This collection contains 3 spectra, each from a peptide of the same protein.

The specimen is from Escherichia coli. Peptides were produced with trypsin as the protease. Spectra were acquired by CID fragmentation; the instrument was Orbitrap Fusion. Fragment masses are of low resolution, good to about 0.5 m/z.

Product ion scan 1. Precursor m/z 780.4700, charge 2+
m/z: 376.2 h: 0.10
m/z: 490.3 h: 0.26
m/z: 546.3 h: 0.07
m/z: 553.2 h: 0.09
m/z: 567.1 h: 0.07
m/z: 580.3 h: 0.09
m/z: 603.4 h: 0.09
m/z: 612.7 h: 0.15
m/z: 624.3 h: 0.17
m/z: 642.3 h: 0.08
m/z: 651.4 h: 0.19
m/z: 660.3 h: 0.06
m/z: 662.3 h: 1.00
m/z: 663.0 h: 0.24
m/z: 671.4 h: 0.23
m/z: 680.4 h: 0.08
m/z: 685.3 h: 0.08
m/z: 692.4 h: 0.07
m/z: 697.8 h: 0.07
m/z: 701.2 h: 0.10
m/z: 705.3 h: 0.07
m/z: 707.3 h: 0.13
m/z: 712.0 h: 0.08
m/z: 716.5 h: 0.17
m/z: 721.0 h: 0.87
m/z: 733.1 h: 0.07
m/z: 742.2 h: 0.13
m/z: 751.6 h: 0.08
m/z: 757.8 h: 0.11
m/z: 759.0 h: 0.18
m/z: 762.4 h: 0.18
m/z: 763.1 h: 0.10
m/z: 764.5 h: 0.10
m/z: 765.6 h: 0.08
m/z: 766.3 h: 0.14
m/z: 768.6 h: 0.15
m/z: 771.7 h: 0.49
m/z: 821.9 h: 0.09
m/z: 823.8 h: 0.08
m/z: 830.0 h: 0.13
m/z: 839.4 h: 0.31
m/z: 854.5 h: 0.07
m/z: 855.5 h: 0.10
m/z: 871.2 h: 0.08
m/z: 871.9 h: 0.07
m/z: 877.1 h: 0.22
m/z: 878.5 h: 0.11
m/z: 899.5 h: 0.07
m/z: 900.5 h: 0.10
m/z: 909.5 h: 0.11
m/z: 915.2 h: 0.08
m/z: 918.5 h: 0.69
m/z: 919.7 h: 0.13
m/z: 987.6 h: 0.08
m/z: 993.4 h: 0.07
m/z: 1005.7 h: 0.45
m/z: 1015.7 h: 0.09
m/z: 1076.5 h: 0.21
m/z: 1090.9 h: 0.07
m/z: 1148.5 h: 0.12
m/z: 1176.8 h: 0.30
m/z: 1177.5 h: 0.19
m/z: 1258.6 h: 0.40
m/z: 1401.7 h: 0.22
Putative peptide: ISGILASPGIAFGK[TMT6plex]
Confidence: confident, 99%
Explained peaks: 376.2 (y1) | 580.3 (y3) | 624.3 (b7-H2O) | 642.3 (b7) | 651.4 (y4) | 680.4 (y12^2+) | 764.5 (y5) | 771.7 (parent-H2O^2+) | 909.5 (b10) | 918.5 (y7) | 919.7 (y7 isotope) | 987.6 (y8-H2O) | 1005.7 (y8) | 1076.5 (y9)

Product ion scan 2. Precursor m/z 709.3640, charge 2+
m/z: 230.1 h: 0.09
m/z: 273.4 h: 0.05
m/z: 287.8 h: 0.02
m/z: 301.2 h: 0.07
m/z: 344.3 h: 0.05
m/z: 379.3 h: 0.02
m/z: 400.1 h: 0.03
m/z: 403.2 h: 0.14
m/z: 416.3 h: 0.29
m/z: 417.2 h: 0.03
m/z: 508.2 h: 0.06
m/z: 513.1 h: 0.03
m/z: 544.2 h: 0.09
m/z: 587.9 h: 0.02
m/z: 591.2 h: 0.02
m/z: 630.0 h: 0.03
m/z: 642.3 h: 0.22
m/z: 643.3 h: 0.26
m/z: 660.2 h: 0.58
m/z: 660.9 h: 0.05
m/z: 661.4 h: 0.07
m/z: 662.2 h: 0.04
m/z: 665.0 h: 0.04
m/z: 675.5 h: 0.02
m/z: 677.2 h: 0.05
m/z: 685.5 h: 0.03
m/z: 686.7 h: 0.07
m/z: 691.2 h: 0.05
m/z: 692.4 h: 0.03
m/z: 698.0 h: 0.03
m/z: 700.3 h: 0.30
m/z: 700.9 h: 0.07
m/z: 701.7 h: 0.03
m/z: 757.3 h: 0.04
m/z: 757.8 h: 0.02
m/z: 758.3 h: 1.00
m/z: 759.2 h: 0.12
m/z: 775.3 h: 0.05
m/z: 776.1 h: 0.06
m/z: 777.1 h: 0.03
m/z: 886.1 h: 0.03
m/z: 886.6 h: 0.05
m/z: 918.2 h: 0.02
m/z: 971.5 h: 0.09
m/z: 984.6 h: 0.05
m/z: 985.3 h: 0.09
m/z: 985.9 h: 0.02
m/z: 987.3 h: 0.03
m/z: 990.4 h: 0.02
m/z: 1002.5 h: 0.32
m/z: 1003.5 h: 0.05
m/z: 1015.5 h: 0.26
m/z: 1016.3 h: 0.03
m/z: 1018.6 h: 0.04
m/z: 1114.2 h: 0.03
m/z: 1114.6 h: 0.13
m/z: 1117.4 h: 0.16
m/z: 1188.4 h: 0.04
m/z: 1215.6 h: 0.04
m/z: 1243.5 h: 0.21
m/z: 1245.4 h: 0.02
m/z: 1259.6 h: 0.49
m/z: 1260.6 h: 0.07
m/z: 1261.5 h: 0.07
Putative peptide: [TMT6plex]-ADQVDQEVER
Confidence: confident, 99%
Explained peaks: 301.2 (b1) | 403.2 (y3) | 416.3 (b2) | 417.2 (b2 isotope) | 544.2 (b3) | 642.3 (y5-H2O) | 643.3 (b4) | 660.2 (y5) | 700.3 (parent-H2O^2+) | 757.3 (y6-H2O) | 758.3 (b5) | 759.2 (b5 isotope) | 775.3 (y6) | 985.3 (y8-NH3) | 1002.5 (y8) | 1003.5 (y8 isotope) | 1015.5 (b7) | 1114.6 (b8) | 1117.4 (y9) | 1215.6 (a9) | 1243.5 (b9)

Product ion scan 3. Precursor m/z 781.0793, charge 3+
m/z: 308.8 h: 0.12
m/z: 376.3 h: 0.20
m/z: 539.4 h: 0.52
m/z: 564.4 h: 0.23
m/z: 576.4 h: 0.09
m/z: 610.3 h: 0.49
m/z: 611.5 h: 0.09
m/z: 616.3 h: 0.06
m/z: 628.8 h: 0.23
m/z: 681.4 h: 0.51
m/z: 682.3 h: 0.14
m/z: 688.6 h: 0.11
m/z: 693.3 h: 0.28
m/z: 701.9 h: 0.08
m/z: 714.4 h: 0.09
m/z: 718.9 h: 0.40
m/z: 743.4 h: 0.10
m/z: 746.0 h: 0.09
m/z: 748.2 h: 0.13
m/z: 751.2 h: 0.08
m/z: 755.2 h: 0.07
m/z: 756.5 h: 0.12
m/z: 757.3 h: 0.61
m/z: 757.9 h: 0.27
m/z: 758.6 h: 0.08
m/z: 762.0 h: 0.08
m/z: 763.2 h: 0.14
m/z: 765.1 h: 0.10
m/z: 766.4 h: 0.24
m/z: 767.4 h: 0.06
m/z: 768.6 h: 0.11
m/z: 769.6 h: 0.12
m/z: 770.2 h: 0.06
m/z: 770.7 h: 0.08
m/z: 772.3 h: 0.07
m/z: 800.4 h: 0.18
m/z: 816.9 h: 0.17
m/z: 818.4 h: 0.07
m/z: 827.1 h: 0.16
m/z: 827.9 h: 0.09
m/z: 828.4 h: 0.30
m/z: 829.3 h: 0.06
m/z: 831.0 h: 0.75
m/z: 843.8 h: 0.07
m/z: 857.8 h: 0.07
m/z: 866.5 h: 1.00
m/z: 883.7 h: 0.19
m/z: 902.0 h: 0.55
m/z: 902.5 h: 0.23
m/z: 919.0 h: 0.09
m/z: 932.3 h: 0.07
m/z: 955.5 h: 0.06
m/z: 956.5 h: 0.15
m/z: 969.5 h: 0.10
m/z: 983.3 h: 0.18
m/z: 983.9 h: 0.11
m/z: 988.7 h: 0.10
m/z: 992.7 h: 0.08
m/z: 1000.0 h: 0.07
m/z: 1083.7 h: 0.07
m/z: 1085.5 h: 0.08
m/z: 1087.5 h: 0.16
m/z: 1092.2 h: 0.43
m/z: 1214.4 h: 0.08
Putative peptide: [TMT6plex]-DRDALPTEEEQFAAYK[TMT6plex]
Confidence: confident, 99%
Explained peaks: 308.8 (b3^2+) | 376.3 (y1) | 539.4 (y2) | 564.4 (b8^2+) | 610.3 (y3) | 616.3 (b3) | 628.8 (b9^2+) | 681.4 (y4) | 682.3 (y4 isotope) | 693.3 (b10^2+) | 757.3 (b11^2+) | 800.4 (b5) | 828.4 (y5) | 829.3 (y5 isotope) | 831.0 (b12^2+) | 866.5 (b13^2+) | 902.0 (b14^2+) | 956.5 (y6) | 983.3 (b15^2+) | 1085.5 (y7) | 1214.4 (y8)

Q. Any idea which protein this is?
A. Phosphoenolpyruvate-protein phosphotransferase (ptsI, P08839).

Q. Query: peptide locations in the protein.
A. ISGILASPGIAFGK (2-15), ADQVDQEVER (33-42), DRDALPTEEEQFAAYK (303-318).

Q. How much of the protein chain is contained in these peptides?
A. Covered residues: 40/575 (7%).